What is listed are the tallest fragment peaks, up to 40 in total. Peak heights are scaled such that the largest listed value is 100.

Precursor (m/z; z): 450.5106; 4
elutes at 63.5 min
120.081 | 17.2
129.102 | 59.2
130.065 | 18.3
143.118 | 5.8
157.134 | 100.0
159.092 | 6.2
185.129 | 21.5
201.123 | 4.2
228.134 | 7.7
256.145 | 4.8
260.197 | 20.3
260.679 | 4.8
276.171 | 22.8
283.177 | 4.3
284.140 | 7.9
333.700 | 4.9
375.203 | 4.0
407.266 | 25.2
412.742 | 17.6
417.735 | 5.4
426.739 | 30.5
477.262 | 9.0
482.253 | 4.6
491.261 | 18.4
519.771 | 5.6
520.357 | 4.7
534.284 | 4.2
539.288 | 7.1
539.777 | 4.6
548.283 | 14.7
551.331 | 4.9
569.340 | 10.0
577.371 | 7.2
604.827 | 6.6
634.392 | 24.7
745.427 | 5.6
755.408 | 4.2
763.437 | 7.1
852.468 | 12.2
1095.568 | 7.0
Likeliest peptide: AIPGKKGTPWEGGLFKL
Reliability: fairly confident, 90%
Modified residues: none; Calculated mass: 1798.0141 Da; Explained intensity: 55%; Bonds covered: 7 of 16; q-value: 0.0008; Protein match: SUMO-conjugating enzyme UBC9 (UBE2I, P63279); Protein positions: 44-60; Protein's organism: Homo sapiens
Fragment annotation:
  157.134 a2
  407.266 y3
  634.392 y6
  276.171 internal-FK
  185.129 b2
  260.197 y2
  120.081 immonium F
  569.340 internal-PGKKGT
  284.140 internal-PW
  228.134 internal-GGL
  577.371 y5
  763.437 y7
  159.092 immonium W
  745.427 y7-H2O
  256.145 internal-PW-CO
  260.679 y4 2+
  520.357 y4
  283.177 internal-PGK
  375.203 internal-GGLF

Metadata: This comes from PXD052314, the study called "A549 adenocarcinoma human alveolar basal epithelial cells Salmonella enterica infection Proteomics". The study covers Escherichia coli and Homo sapiens. Sample conditions: strain: A549; material: cells. The analysis was done without digesting the sample with a protease. Peptides were fragmented with HCD and the spectra were recorded on Orbitrap Exploris 480.